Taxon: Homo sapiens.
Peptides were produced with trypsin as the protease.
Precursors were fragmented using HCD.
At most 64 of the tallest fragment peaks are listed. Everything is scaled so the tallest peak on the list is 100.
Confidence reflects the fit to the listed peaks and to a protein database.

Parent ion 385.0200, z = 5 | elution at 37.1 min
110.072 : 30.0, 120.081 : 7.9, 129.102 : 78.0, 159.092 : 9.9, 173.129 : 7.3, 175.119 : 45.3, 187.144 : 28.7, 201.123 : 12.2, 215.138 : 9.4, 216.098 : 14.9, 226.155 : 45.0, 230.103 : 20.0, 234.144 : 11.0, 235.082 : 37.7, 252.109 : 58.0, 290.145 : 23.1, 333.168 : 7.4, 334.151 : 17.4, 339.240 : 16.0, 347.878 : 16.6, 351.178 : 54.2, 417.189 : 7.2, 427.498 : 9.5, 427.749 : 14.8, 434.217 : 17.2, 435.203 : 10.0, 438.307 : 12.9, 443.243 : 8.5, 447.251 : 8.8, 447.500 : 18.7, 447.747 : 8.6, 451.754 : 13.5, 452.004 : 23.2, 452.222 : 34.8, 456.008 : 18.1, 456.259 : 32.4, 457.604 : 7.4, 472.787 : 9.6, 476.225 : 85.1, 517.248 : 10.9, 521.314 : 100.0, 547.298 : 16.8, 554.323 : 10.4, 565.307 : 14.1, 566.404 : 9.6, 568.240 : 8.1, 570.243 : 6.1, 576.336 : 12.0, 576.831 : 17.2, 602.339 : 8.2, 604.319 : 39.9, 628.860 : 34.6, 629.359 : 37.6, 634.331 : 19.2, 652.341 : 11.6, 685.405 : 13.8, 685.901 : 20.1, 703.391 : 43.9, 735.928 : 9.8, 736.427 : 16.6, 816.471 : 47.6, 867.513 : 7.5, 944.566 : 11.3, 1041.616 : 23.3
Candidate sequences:
#1 VNHVTLSQ(deam)PKIVKWDR (medium)
#2 VNHVTLSQPKIVKWDR isolated at M+1 (very low)
#3 VN(deam)HVTLSQPKIVKWDR (very low)
Protein match: Beta-2-microglobulin (B2M, P61769)
Protein positions: 102-117
Measured neutral mass: 1920.064 Da
Peak identities, taking the likeliest candidate: 110.072 H immonium, 159.092 W immonium, 173.129 VT-CO internal, 175.119 y1, 187.144 TL-CO internal, 201.123 VT internal, 215.138 TL internal, 226.155 PK internal, 230.103 y3-NH3^2, 252.109 NH internal, 290.145 y2, 333.168 b3-H2O, 334.151 b3-NH3, 339.240 PKI internal, 347.878 y8^3, 351.178 b3, 438.307 PKIV internal, 452.222 NHVT internal, 457.604 y11^3, 472.787 y7^2, 476.225 y3, 521.314 y8^2, 566.404 PKIVK internal, 576.831 y9-H2O^2, 604.319 y4, 629.359 y10^2, 685.901 y11^2, 703.391 y5, 736.427 y12^2, 816.471 y6, 944.566 y7, 1041.616 y8